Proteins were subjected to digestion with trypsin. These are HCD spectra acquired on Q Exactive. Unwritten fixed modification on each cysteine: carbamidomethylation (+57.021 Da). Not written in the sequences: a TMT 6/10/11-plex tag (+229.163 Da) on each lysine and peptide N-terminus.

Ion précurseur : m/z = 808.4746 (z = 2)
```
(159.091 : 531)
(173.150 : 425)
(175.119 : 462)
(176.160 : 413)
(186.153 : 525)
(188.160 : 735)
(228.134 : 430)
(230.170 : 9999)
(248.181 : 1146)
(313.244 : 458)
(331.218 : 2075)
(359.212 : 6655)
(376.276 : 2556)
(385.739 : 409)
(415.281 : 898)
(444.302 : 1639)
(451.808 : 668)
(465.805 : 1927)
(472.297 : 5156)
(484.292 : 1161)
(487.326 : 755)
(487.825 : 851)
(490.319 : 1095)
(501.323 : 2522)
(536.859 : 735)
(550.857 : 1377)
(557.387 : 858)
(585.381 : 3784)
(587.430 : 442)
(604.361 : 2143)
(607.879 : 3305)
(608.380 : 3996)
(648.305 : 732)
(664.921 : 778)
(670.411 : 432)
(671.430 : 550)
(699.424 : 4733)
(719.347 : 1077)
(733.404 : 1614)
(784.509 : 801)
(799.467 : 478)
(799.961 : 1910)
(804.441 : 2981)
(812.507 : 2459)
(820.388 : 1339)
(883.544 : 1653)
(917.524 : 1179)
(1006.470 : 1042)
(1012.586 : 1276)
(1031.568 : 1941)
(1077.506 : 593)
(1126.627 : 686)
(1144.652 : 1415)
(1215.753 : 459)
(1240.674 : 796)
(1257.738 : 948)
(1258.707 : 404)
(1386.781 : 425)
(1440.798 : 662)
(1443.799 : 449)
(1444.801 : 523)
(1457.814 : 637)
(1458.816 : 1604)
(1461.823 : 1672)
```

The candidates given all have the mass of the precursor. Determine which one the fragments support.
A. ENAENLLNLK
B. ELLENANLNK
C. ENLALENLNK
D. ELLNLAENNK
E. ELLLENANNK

Selected: D, ELLNLAENNK.

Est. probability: 99%
Peak identities:
  228.134 int(LN)
  230.170 cleaved tag
  331.218 a1
  359.212 b1
  376.276 y1
  444.302 a2
  472.297 b2
  490.319 y2
  557.387 a3
  585.381 b3
  604.361 y3
  671.430 a4
  699.424 b4
  733.404 y4
  784.509 a5
  799.467 parent-H2O^2
  799.961 parent-NH3^2
  804.441 y5
  812.507 b5
  883.544 b6
  917.524 y6
  1012.586 b7
  1031.568 y7
  1126.627 b8
  1144.652 y8
  1240.674 b9
  1257.738 y9